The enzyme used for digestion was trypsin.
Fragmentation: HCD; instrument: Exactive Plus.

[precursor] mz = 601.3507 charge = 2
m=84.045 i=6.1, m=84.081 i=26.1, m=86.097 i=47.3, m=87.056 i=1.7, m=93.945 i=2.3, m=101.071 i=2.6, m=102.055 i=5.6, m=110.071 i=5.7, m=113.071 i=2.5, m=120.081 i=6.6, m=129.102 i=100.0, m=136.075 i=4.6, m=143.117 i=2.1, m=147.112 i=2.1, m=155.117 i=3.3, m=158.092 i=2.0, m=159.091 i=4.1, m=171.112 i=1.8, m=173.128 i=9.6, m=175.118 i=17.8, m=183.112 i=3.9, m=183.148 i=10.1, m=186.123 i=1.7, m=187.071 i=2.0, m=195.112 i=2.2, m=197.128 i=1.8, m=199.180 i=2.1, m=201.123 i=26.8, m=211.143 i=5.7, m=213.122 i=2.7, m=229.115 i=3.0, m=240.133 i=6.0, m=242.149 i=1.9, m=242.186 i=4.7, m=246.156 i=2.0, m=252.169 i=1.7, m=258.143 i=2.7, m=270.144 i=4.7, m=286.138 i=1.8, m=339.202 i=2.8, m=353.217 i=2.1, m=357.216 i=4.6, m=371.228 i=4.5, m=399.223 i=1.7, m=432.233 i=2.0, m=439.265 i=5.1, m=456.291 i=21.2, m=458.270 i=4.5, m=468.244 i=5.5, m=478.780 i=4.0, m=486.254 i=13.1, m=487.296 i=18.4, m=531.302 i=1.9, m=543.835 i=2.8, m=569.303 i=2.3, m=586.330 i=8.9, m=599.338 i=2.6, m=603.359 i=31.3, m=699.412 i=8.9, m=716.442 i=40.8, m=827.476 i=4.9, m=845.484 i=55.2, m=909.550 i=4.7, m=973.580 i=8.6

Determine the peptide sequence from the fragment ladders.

The precursor is at m/z 601.3507, its charge is 2+, and its neutral mass is 1200.687 Da.

y ions in order from the C-terminus, measured from water plus a proton (19.018):
y1 175.118: +156.100 = R
y2 246.156: +71.038 = A
y4 456.291: +210.135 = a mass that would fit L/I + P
y5 603.359: +147.068 = F
y6 716.442: +113.083 = L/I
y7 845.484: +129.042 = E
y8 973.580: +128.096 = K
Last y ion to MH+: 228.11 = a mass that would fit D + L/I, or E + V

Reading the b ions from the N-terminus, with a proton (1.007) as the start:
b2 229.115: +228.108 = a mass that would fit D + L/I, or E + V, or M + P
b4 486.254: +257.139 = a mass that would fit E + K, or R + T
b5 599.338: +113.084 = L/I

What the steps support is {228.108}KELF{210.135}AR; they leave the rest open. L = Leu or Ile.

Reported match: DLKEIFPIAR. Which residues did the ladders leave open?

Gap 228.108 -> DL (228.111)
Gap 210.135 -> PI (210.137)
The whole peptide comes to 1200.687 Da, against 1200.687 measured.

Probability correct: 99%
Annotation: 175.118 = y1 | 246.156 = y2 | 456.291 = y4 | 603.359 = y5 | 716.442 = y6 | 845.484 = y7 | 973.580 = y8 | 487.296 = y8(2+) | 543.835 = y9(2+) | 229.115 = b2 | 486.254 = b4 | 599.338 = b5 | 158.092 = y1-NH3 | 439.265 = y4-NH3 | 586.330 = y5-NH3 | 699.412 = y6-NH3 | 827.476 = y7-H2O | 339.202 = b3-H2O | 468.244 = b4-H2O | 201.123 = a2 | 183.148 = internal PI-CO | 211.143 = internal PI | 240.133 = internal KE-H2O | 242.186 = internal LK | 258.143 = internal KE | 353.217 = internal LKE-H2O | 371.228 = internal LKE | 84.045 = Imm-E-H2O | 84.081 = Imm-K-NH3 | 86.097 = Imm-L/I | 102.055 = Imm-E | 120.081 = Imm-F